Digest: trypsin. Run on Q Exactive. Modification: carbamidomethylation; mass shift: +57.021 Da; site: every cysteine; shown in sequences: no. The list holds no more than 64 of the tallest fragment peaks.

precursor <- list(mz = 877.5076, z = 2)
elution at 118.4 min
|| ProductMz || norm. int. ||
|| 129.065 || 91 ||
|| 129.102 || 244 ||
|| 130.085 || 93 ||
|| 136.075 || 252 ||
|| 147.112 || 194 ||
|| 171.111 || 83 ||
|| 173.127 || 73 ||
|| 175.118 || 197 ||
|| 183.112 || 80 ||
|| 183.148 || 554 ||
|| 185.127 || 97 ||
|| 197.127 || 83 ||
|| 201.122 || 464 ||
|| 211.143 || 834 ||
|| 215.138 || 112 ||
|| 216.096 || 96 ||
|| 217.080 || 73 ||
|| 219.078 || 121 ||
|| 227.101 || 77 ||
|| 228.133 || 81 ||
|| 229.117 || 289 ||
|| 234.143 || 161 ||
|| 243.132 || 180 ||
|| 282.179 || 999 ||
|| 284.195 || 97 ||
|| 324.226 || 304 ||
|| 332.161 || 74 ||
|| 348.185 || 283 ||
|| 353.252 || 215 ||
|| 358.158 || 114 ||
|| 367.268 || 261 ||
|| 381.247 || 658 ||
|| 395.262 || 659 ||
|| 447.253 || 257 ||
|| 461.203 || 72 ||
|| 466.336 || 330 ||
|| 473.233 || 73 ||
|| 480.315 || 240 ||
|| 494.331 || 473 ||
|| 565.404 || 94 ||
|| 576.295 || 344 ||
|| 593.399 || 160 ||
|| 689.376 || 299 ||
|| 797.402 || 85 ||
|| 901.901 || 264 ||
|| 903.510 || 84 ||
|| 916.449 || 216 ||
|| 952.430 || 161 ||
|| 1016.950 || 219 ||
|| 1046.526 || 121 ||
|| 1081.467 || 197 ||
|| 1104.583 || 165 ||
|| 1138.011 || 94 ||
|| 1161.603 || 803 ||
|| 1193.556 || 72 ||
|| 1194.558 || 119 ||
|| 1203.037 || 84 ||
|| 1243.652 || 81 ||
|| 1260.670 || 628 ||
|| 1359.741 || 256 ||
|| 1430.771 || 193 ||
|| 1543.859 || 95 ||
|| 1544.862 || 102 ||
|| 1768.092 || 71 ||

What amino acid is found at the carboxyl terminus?
Lysine, symbol K.

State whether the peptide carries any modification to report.
No, none.

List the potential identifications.
1) LPLAVVGSNTIIEVNSK | 99%

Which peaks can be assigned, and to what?
282.179: int(PLA)
211.143: b2
1161.603: y11
395.262: b4
381.247: int(PLAV)
1260.670: y12
183.148: a2
494.331: b5
201.122: int(EV-28)
576.295: y5
466.336: a5
324.226: b3
689.376: y6
229.117: int(EV)
348.185: y3
367.268: a4
447.253: y4
1359.741: y13
129.102: y1-18
480.315: int(PLAVV)
147.112: y1
1430.771: y14
243.132: int(IE)
1104.583: y10
234.143: y2
593.399: b6
215.138: int(TI)
1544.862: y15 isotope
284.195: int(LAV)
185.127: int(LA)
216.096: int(NT)
1543.859: y15
565.404: a6
130.085: y1-17
903.510: y8
197.127: int(TI-18)
171.111: int(AV)
1243.652: y12-17

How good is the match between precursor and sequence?
Since the calculated m/z is 877.5066, the error works out to +1.2 ppm.

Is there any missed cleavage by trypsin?
It has none.